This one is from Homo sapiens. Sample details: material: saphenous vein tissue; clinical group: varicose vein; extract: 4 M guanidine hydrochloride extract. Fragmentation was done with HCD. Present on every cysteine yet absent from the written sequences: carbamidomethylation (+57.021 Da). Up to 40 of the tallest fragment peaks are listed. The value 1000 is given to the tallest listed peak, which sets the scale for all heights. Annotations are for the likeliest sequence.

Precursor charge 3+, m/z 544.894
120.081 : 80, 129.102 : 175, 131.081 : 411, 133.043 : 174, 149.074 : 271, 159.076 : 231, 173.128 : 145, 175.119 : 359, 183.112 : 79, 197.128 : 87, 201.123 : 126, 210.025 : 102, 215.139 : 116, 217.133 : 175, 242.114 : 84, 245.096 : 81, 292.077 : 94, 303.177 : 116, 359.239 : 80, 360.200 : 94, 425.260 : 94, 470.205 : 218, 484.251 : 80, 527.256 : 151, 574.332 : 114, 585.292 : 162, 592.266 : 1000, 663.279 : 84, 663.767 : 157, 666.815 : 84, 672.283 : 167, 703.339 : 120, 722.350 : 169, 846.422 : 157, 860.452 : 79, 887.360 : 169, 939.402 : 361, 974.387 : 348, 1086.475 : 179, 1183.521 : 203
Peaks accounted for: 592.266 is y9^2+ | 131.081 is a2 | 939.402 is y7 | 175.119 is y1 | 159.076 is b2 | 470.205 is y7^2+ | 1183.521 is y9 | 1086.475 is y8 | 133.043 is immonium C(cam) | 722.350 is y5 | 672.283 is y10^2+ | 585.292 is y4 | 663.767 is y10-NH3^2+ | 425.260 is y3 | 292.077 is int. MC | 120.081 is immonium F
Suggested sequence: SAMCPFGCHCHLR, confident
Modifications: only the fixed ones; Formula: C66H101N23O18S4; Bond coverage: 9 of 12; Observed mass: 1631.660 Da; Order not shown by the fragments: S1-A2, G7-C8, H11-L12